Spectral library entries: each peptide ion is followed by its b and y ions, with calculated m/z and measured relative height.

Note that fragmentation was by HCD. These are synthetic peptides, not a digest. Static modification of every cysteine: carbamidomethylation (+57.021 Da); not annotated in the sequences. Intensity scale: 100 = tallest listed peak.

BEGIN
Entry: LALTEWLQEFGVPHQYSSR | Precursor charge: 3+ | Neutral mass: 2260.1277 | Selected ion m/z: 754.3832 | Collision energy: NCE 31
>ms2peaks
1547.7601[2.3] "y13"
1434.6760[7.0] "y12"
1306.6174[10.6] "y11"
1177.5748[14.7] "y10"
1074.5291[1.6] "y18(2+)"
1039.0105[2.2] "y17(2+)"
1030.5065[20.3] "y9"
982.4685[7.8] "y16(2+)"
973.4850[6.4] "y8"
955.5247[0.7] "b8"
931.9446[4.0] "y15(2+)"
874.4166[100.0] "y7"
867.4233[9.8] "y14(2+)"
827.4662[1.4] "b7"
777.3638[6.0] "y6"
774.3837[13.8] "y13(2+)"
717.8417[10.5] "y12(2+)"
714.3821[3.8] "b6"
653.8124[4.4] "y11(2+)"
640.3049[10.9] "y5"
589.2911[7.5] "y10(2+)"
528.3028[2.7] "b5"
515.7569[2.6] "y9(2+)"
512.2463[12.0] "y4"
487.2462[2.5] "y8(2+)"
437.7119[26.1] "y7(2+)"
399.2602[4.6] "b4"
389.1855[6.3] "y6(2+)"
349.1830[6.6] "y3"
298.2125[7.4] "b3"
262.1510[1.8] "y2"
185.1284[34.2] "b2"
175.1190[3.9] "y1"
END

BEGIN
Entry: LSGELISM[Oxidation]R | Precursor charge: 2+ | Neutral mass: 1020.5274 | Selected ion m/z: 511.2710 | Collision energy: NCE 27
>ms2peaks
908.4506[73.5] "y8"
821.4186[100.0] "y7"
764.3971[13.6] "y6"
700.3876[3.0] "b7"
635.3545[55.6] "y5"
613.3555[4.7] "b6"
522.2704[61.5] "y4"
500.2715[17.4] "b5"
454.7289[8.6] "y8(2+)"
411.2129[4.3] "y7(2+)"
409.1864[58.3] "y3"
387.1874[33.8] "b4"
382.7022[0.9] "y6(2+)"
322.1544[3.9] "y2"
318.1809[4.8] "y5(2+)"
261.6389[0.5] "y4(2+)"
258.1448[3.9] "b3"
201.1234[44.8] "b2"
175.1190[4.0] "y1"
END

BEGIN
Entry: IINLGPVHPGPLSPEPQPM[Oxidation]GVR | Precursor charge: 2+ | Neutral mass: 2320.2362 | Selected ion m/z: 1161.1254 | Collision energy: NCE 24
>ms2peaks
1867.9484[5.8] "y18"
1614.8057[10.1] "y15"
1521.8424[12.0] "b15"
1477.7468[100.0] "y14"
1380.6940[6.3] "y13"
1295.7471[9.8] "b13"
1208.7150[5.6] "b12"
1113.5358[9.6] "y10"
1104.5834[5.6] "y21(2+)"
1048.0413[13.5] "y20(2+)"
1026.5037[11.6] "y9"
998.5782[8.4] "b10"
991.0198[10.6] "y19(2+)"
934.4778[28.3] "y18(2+)"
905.9670[30.2] "y17(2+)"
873.9805[6.0] "b17(2+)"
844.5040[82.9] "b8"
807.9065[17.5] "y15(2+)"
800.4083[22.4] "y7"
511.3239[8.9] "b5"
454.3024[5.8] "b4"
341.2183[6.0] "b3"
175.1190[7.9] "y1"
END

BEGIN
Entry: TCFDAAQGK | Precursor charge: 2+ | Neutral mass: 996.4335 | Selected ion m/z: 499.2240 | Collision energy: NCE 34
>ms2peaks
896.3931[10.2] "y8"
736.3624[100.0] "y7"
589.2940[51.7] "y6"
474.2671[34.1] "y5"
448.7002[12.4] "y8(2+)"
403.2299[18.7] "y4"
332.1928[18.3] "y3"
262.0856[58.1] "b2"
204.1343[21.7] "y2"
147.1128[9.1] "y1"
END

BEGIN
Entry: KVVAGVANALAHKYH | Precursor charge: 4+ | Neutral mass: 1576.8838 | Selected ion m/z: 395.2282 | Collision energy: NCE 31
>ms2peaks
953.4952[0.9] "y8"
839.4523[6.5] "y7"
768.4152[13.1] "y6"
655.3311[34.7] "y5"
625.4032[2.6] "b7"
590.8147[2.8] "y11(2+)"
584.2939[23.1] "y4"
562.3040[1.6] "y10(2+)"
554.3661[40.7] "b6"
512.7698[55.4] "y9(2+)"
477.2512[39.0] "y8(2+)"
455.2976[100.0] "b5"
447.2350[17.8] "y3"
420.2298[30.7] "y7(2+)"
398.2762[7.7] "b4"
384.7112[17.7] "y6(2+)"
328.1692[16.0] "y5(2+)"
327.2391[12.2] "b3"
319.1401[18.7] "y2"
292.6506[10.6] "y4(2+)"
228.1707[1.4] "b2"
156.0768[45.0] "y1"
END

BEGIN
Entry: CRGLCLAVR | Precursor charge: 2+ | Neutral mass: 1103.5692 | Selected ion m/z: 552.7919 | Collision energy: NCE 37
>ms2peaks
831.3964[53.9] "b7"
788.4447[85.4] "y7"
760.3593[24.0] "b6"
731.4233[12.8] "y6"
647.2752[22.0] "b5"
618.3392[28.6] "y5"
487.2446[7.4] "b4"
472.7766[6.3] "y8(2+)"
458.3085[13.2] "y4"
416.2018[8.0] "b7(2+)"
380.6833[7.0] "b6(2+)"
345.2245[16.2] "y3"
324.1412[15.5] "b5(2+)"
317.1390[13.3] "b2"
274.1874[9.2] "y2"
175.1190[100.0] "y1"
END

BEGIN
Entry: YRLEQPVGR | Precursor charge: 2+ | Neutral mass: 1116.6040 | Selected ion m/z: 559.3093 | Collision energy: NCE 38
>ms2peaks
943.4996[15.7] "b8"
886.4781[13.6] "b7"
798.4468[96.6] "y7"
787.4097[2.7] "b6"
690.3569[100.0] "b5"
685.3628[45.5] "y6"
562.2984[49.0] "b4"
556.3202[44.8] "y5"
477.7776[12.6] "y8(2+)"
433.2558[4.3] "b3"
428.2616[59.5] "y4"
394.2085[7.4] "b6(2+)"
345.6821[20.4] "b5(2+)"
331.2088[4.0] "y3"
320.1717[21.1] "b2"
281.6528[1.9] "b4(2+)"
232.1404[14.9] "y2"
175.1190[48.0] "y1"
END